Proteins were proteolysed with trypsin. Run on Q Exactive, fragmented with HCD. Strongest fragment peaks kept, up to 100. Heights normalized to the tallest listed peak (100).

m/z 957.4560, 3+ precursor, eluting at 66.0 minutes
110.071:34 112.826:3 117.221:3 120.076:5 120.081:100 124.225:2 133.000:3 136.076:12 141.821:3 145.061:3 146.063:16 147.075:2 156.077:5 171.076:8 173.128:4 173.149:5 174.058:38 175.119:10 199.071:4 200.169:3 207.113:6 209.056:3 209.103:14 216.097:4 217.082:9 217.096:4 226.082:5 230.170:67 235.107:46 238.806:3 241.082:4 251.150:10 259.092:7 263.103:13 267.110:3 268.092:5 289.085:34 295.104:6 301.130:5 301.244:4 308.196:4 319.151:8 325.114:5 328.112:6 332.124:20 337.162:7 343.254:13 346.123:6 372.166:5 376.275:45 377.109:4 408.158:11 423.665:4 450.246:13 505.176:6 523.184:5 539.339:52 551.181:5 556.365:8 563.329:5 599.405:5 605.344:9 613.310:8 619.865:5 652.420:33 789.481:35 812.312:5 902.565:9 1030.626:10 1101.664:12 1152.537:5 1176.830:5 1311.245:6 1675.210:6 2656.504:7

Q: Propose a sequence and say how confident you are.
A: [+42.0106]-MDFSTNGSEESELYHAQIHLYK[+229.1629] 0.99

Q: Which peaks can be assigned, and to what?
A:
110.071  imm H
120.081  imm F
136.076  imm Y
145.061  int. GS
146.063  a1+
174.058  b1+
199.071  int. SE-H2O
207.113  int. FS-CO
209.103  int. HA
216.097  int. TN
217.082  int. SE
217.096  int. FS-H2O
230.170  tag ion
235.107  int. FS
241.082  int. EE-H2O
251.150  int. IH
259.092  int. EE
263.103  int. DF
289.085  b2+
301.130  int. YH
328.112  int. SEE-H2O
337.162  int. HAQ
346.123  int. SEE
372.166  int. YHA
376.275  y1+
408.158  a3+
450.246  int. HAQI
505.176  b4-H2O+
523.184  b4+
539.339  y2+
619.865  y8++
652.420  y3+
789.481  y4+
902.565  y5+
1030.626  y6+
1101.664  y7+

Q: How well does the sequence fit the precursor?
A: The error is +1.0 ppm, given a calculated m/z of 957.4550.

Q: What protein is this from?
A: (+)-6a-hydroxymaackiain 3-O-methyltransferase 1 (HMM1, O24305, Pisum sativum), residues 1 to 22; the same sequence is also encoded elsewhere (other genes: 3).